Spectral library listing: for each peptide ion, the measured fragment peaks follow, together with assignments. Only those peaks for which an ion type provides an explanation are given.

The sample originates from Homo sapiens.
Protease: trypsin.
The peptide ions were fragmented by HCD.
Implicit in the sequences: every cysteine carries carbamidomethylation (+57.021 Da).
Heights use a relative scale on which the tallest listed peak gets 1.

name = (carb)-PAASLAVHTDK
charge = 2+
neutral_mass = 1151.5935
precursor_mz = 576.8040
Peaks
141.066	0.488 = b1
147.113	0.213 = y1
173.128	0.037 = internal SL-CO
184.108	0.134 = a2
201.123	0.039 = internal SL
212.103	1.000 = b2
239.113	0.077 = internal HT
244.129	0.032 = y2-H2O
255.145	0.050 = a3
262.139	0.071 = y2
283.140	0.350 = b3
308.171	0.103 = internal AVH
327.165	0.042 = y6-NH3²⁺
352.161	0.244 = b4-H2O
354.140	0.039 = internal HTD
363.186	0.144 = y3
370.171	0.120 = b4
465.245	0.140 = b5-H2O
471.257	0.161 = y9²⁺
483.250	0.040 = b5
500.246	0.388 = y4
554.294	0.091 = b6
568.289	0.081 = p-NH3²⁺
581.302	0.045 = y5-H2O
599.313	0.213 = y5
652.340	0.048 = y6-H2O
670.352	0.417 = y6
783.436	0.327 = y7
870.467	0.840 = y8
923.493	0.100 = y9-H2O
941.505	0.632 = y9
994.537	0.053 = y10-H2O
1012.542	0.330 = y10
Estimated confidence: 99%

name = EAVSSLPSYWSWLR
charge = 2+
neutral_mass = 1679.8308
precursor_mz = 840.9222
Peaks
102.055	0.132 = a1
136.076	0.440 = Imm-Y
159.092	0.107 = Imm-W
173.092	0.117 = a2
175.120	0.295 = y1
183.077	0.135 = b2-H2O
201.087	0.367 = b2
271.177	0.030 = y2-NH3
282.144	0.168 = b3-H2O
288.203	0.036 = y2
300.156	0.053 = b3
348.155	0.032 = internal PSY
369.175	0.059 = b4-H2O
456.206	0.031 = b5-H2O
457.253	0.116 = y3-NH3
561.316	0.039 = y4
747.395	0.045 = y5
1076.528	0.045 = y8-H2O
1077.535	0.050 = y8-H2O iso1
1094.542	1.000 = y8
1207.619	0.056 = y9
1294.665	0.043 = y10
1381.678	0.135 = y11
Estimated confidence: 99%

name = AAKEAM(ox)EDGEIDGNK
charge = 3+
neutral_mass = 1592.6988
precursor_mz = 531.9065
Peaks
102.055	0.248 = Imm-E
115.087	0.448 = a2
127.087	0.291 = b3-H2O²⁺
129.102	1.000 = y1-H2O
130.086	0.115 = y1-NH3
143.081	0.247 = b2
147.113	0.220 = y1
244.128	0.040 = y2-NH3
261.155	0.082 = y2
273.647	0.050 = y5²⁺
302.098	0.073 = internal EDG
318.176	0.424 = y3
400.221	0.041 = b4
433.204	0.551 = y4
471.258	0.152 = b5
476.218	0.042 = internal KEAM(ox)
546.288	0.434 = y5
554.290	0.114 = b6-CH4SO
618.291	0.110 = b6
675.326	0.078 = y6
726.317	0.099 = y13²⁺
732.349	0.334 = y7
829.373	0.044 = y8-H2O
847.372	0.140 = y8
958.415	0.041 = y9-H2O
976.416	0.036 = y9
Estimated confidence: 99%

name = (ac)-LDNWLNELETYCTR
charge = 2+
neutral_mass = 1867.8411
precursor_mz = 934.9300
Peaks
128.107	0.455 = a1
133.044	0.083 = Imm-C(cam)
136.076	0.561 = Imm-Y
159.092	0.424 = Imm-W
175.119	0.388 = y1
228.134	0.097 = internal LN
243.135	0.090 = a2
253.119	0.140 = b2-H2O
271.127	0.471 = b2
357.175	0.072 = a3
367.162	0.080 = b3-H2O
385.173	1.000 = b3
436.196	0.134 = y3
553.250	0.075 = b4-H2O
571.254	0.248 = b4
599.264	0.096 = y4
700.307	0.385 = y5
829.344	0.440 = y6
942.431	0.438 = y7
1071.475	0.297 = y8
1168.490	0.140 = y9-NH3
1185.516	0.672 = y9
1298.608	0.363 = y10
Estimated confidence: 99%